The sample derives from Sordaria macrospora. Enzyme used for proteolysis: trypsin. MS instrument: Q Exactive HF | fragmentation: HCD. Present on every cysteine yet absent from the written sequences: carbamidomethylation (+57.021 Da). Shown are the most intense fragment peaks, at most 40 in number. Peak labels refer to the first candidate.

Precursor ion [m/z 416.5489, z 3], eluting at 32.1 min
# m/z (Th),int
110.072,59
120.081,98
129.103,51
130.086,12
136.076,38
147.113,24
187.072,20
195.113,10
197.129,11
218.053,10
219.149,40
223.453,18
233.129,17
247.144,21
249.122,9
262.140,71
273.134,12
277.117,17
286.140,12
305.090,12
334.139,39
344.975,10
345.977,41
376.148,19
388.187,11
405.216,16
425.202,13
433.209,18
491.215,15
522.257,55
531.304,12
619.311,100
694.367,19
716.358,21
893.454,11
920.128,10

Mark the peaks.
y_1 147.113; y_2 262.140; y_3 425.202; y_4 522.257; y_5 619.311; y_6 716.358; b_2 247.144; b_4 433.209; y_1-H2O 129.103; y_1-NH3 130.086; a_2 219.149; a_4 405.216; internal-EG 187.072; internal-PP 195.113; internal-VP 197.129; internal-FE-CO 249.122; internal-FE 277.117; internal-EGV 286.140; internal-FEG 334.139; internal-PYD 376.148; imm(F) 120.081; imm(Y) 136.076

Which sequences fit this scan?
VFEGVPPPYDK (confident, 99%)